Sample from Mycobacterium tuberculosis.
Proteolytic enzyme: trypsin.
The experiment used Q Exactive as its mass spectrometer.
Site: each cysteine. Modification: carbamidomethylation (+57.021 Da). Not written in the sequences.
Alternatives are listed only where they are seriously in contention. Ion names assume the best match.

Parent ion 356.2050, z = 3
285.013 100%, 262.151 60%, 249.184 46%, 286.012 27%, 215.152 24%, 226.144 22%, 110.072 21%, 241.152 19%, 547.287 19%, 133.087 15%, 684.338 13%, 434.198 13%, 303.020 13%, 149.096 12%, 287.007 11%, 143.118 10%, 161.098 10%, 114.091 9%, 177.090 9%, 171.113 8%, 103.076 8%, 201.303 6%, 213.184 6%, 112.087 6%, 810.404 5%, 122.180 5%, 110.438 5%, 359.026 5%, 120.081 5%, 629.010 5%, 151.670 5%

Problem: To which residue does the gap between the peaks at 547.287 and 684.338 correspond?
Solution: The two peaks differ by 137.051; this matches histidine (H), residue mass 137.059.

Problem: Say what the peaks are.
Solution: 262.15 (y2+), 434.20 (y4+), 547.29 (y5+), 684.34 (y6+), 171.11 (b2+), 143.12 (a2+), 110.07 (immonium H), 112.09 (immonium R-NH3)

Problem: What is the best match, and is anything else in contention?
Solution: LGLVHIGDSR
Estimated probability: 99%

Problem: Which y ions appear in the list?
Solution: y2, y4, y5 and y6.